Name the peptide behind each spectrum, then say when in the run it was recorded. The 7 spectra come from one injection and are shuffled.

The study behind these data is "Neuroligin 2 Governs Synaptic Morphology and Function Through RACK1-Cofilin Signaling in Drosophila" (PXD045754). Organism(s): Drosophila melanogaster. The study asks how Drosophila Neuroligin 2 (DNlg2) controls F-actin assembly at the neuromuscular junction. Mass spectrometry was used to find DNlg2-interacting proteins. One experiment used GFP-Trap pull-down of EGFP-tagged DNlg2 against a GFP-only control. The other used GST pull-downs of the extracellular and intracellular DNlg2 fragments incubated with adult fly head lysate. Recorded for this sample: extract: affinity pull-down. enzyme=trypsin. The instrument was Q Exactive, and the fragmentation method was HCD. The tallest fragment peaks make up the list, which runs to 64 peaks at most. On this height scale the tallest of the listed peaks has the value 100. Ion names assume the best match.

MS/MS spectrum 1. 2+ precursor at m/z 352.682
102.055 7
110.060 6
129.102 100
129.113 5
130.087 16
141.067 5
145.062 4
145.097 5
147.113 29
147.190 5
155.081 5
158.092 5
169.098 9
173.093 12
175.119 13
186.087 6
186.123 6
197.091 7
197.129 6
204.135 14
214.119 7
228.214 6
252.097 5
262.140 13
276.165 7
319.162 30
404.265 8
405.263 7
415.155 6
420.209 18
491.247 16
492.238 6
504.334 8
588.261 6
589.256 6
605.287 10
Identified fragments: 147.113 (y(1)+ +K) | 262.140 (y(2)+ +D) | 319.162 (y(3)+ +G) | 420.209 (y(4)+ +T) | 491.247 (y(5)+ +A) | 605.287 (y(6)+ +N) | 214.119 (b(2)+ +VN) | 129.102 (y(1)-H2O+) | 130.087 (y(1)-NH3+) | 588.261 (y(6)-NH3+) | 197.091 (b(2)-NH3+) | 186.123 (a(2)+)
Leading candidate: VNATGDK, secure
Eluted at 8.3 min

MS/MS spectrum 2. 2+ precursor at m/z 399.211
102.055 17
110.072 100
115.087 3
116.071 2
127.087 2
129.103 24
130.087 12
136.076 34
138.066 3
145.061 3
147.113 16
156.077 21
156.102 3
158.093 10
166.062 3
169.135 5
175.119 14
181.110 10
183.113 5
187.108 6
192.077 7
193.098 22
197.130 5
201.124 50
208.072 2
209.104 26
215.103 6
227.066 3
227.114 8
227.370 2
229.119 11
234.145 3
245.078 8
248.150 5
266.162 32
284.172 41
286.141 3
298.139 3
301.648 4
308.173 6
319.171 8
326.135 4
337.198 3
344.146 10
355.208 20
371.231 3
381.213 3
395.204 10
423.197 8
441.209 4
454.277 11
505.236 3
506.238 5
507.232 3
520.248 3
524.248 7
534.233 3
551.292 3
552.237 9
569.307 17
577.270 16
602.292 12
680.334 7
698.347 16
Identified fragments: 147.113 (y(1)+ +K) | 284.172 (y(2)+ +H) | 355.208 (y(3)+ +A) | 454.277 (y(4)+ +V) | 569.307 (y(5)+ +D) | 698.347 (y(6)+ +E) | 229.119 (b(2)+ +VE) | 344.146 (b(3)+ +D) | 129.103 (y(1)-H2O+) | 130.087 (y(1)-NH3+) | 266.162 (y(2)-H2O+) | 337.198 (y(3)-H2O+) | 551.292 (y(5)-H2O+) | 680.334 (y(6)-H2O+) | 326.135 (b(3)-H2O+) | 201.124 (a(2)+) | 181.110 (internal AH-CO) | 187.108 (internal DV-CO) | 209.104 (internal AH) | 215.103 (internal DV) | 227.066 (internal ED-H2O) | 245.078 (internal ED) | 286.141 (internal DVA) | 308.173 (internal VAH) | 423.197 (internal DVAH) | 102.055 (immonium E) | 110.072 (immonium H)
Leading candidate: VEDVAHK, secure
Eluted at 9.5 min

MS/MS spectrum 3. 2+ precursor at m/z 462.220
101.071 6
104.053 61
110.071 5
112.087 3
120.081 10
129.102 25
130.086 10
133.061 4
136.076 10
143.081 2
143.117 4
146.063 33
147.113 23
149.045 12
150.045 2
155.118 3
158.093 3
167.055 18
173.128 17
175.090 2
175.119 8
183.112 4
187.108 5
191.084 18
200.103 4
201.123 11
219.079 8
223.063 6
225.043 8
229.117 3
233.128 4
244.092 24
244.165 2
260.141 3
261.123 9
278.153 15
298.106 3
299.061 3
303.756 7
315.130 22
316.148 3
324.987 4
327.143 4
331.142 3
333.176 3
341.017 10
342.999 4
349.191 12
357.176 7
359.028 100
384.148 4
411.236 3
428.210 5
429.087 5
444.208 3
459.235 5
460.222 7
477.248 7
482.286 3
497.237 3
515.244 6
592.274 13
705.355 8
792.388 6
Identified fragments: 147.113 (y(1)+ +K) | 278.153 (y(2)+ +M) | 349.191 (y(3)+ +A) | 477.248 (y(4)+ +Q) | 592.274 (y(5)+ +D) | 705.355 (y(6)+ +I) | 792.388 (y(7)+ +S) | 219.079 (b(2)+ +MS) | 129.102 (y(1)-H2O+) | 130.086 (y(1)-NH3+) | 260.141 (y(2)-H2O+) | 261.123 (y(2)-NH3+) | 459.235 (y(4)-H2O+) | 460.222 (y(4)-NH3+) | 191.084 (a(2)+) | 315.130 (internal DQA) | 316.148 (internal SID) | 331.142 (internal QAM) | 357.176 (internal IDQ) | 428.210 (internal IDQA) | 444.208 (internal SIDQ) | 101.071 (immonium Q) | 104.053 (immonium M)
Leading candidate: MSIDQAMK, secure
Eluted at 34.4 min

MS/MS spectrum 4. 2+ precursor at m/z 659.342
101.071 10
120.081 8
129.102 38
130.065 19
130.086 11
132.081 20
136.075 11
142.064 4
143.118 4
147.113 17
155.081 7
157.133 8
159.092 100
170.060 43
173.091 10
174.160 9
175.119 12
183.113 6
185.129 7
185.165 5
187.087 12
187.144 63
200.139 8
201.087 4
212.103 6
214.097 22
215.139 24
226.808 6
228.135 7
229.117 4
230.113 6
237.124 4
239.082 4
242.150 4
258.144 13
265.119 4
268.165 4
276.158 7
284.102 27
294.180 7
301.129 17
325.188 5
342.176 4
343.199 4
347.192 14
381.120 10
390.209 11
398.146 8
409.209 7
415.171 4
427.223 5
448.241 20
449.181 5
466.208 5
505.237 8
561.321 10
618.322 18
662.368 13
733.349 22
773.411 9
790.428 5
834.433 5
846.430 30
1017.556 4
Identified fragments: 147.113 (y(1)+ +K) | 276.158 (y(2)+ +E) | 347.192 (y(3)+ +A) | 448.241 (y(4)+ +T) | 561.321 (y(5)+ +L) | 662.368 (y(6)+ +T) | 790.428 (y(7)+ +Q) | 1017.556 (y(9)+ +NL) | 301.129 (b(2)+ +WN) | 415.171 (b(3)+ +N) | 129.102 (y(1)-H2O+) | 130.086 (y(1)-NH3+) | 258.144 (y(2)-H2O+) | 773.411 (y(7)-NH3+) | 284.102 (b(2)-NH3+) | 398.146 (b(3)-NH3+) | 325.188 (internal LQT-H2O) | 342.176 (internal NNL) | 343.199 (internal LQT) | 101.071 (immonium Q) | 159.092 (immonium W)
Leading candidate: WNNLQTLTAEK, secure
Eluted at 42.9 min

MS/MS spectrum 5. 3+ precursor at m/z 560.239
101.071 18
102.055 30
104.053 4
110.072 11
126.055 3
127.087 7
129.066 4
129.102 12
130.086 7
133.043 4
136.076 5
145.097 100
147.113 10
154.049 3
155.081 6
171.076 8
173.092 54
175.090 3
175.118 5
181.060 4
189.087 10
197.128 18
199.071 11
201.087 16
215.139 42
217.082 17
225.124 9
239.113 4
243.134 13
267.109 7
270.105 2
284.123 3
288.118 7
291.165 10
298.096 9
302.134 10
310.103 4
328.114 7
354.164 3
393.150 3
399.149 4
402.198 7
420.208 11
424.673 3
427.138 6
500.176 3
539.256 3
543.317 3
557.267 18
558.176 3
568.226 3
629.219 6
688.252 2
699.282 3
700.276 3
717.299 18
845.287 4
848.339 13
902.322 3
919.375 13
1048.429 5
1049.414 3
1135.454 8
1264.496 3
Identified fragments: 147.113 (y(1)+ +K) | 291.165 (y(3)+ +GS) | 420.208 (y(4)+ +E) | 557.267 (y(5)+ +H) | 717.299 (y(6)+ +C[+57.0215]) | 848.339 (y(7)+ +M) | 424.673 (y(7)++) | 919.375 (y(8)+ +A) | 1135.454 (y(10)+ +SE) | 568.226 (y(10)++) | 1264.496 (y(11)+ +E) | 173.092 (b(2)+ +TA) | 302.134 (b(3)+ +E) | 129.102 (y(1)-H2O+) | 130.086 (y(1)-NH3+) | 402.198 (y(4)-H2O+) | 539.256 (y(5)-H2O+) | 699.282 (y(6)-H2O+) | 700.276 (y(6)-NH3+) | 155.081 (b(2)-H2O+) | 284.123 (b(3)-H2O+) | 145.097 (a(2)+) | 189.087 (internal ES-CO) | 199.071 (internal ES-H2O) | 201.087 (internal AE) | 215.139 (internal EL-CO) | 217.082 (internal ES) | 225.124 (internal EL-H2O) | 239.113 (internal HE-CO) | 243.134 (internal EL) | 267.109 (internal HE) | 288.118 (internal SEA) | 298.096 (internal C[+57.0215]H) | 427.138 (internal C[+57.0215]HE) | 500.176 (internal AMC[+57.0215]H) | 558.176 (internal MC[+57.0215]HE) | 102.055 (immonium E) | 104.053 (immonium M) | 110.072 (immonium H) | 133.043 (immonium C(cam))
Leading candidate: TAELESEAMC[+57.0215]HEGSK, secure
Eluted at 27.7 min

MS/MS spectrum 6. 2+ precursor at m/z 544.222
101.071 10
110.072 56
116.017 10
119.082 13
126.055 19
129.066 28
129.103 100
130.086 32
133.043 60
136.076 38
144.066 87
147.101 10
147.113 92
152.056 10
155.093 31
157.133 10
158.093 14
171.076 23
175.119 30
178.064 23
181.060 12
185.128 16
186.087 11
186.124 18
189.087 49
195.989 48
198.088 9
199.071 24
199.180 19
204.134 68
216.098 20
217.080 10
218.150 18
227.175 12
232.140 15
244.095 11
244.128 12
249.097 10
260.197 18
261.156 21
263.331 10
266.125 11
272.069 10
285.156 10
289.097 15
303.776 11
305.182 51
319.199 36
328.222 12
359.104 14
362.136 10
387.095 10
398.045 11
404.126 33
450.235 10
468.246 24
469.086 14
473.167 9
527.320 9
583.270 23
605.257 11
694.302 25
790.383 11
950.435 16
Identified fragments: 147.113 (y(1)+ +K) | 204.134 (y(2)+ +G) | 305.182 (y(3)+ +T) | 468.246 (y(4)+ +Y) | 583.270 (y(5)+ +D) | 217.080 (b(2)+ +DT) | 129.103 (y(1)-H2O+) | 130.086 (y(1)-NH3+) | 186.124 (y(2)-H2O+) | 450.235 (y(4)-H2O+) | 694.302 (y(6)-NH3+) | 199.071 (b(2)-H2O+) | 359.104 (b(3)-H2O+) | 189.087 (a(2)+) | 404.126 (internal C[+57.0215]QD) | 101.071 (immonium Q) | 133.043 (immonium C(cam)) | 136.076 (immonium Y)
Leading candidate: DTC[+57.0215]QDYTGK, secure
Eluted at 13.1 min

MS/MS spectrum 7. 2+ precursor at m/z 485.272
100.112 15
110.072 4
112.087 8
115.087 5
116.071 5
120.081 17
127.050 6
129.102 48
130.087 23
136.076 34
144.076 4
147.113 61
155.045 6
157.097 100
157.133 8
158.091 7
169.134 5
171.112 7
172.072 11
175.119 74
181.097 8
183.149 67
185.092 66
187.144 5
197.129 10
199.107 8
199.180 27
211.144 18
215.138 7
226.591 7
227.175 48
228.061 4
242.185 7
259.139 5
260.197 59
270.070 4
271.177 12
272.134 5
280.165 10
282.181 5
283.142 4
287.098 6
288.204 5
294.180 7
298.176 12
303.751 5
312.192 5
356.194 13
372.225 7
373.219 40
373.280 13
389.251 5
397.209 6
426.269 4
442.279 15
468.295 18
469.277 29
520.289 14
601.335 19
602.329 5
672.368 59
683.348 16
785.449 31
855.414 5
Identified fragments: 175.119 (y(1)+ +R) | 288.204 (y(2)+ +L) | 389.251 (y(3)+ +T) | 601.335 (y(5)+ +DP) | 672.368 (y(6)+ +A) | 785.449 (y(7)+ +I) | 185.092 (b(2)+ +SP) | 298.176 (b(3)+ +I) | 158.091 (y(1)-NH3+) | 271.177 (y(2)-NH3+) | 372.225 (y(3)-NH3+) | 468.295 (y(4)-H2O+) | 469.277 (y(4)-NH3+) | 280.165 (b(3)-H2O+) | 157.097 (a(2)+) | 282.181 (internal PIA) | 294.180 (internal PTL-H2O) | 312.192 (internal PTL) | 397.209 (internal PIAD) | 112.087 (immonium R-NH3)
Leading candidate: SPIADPTLR, secure
Eluted at 32.3 min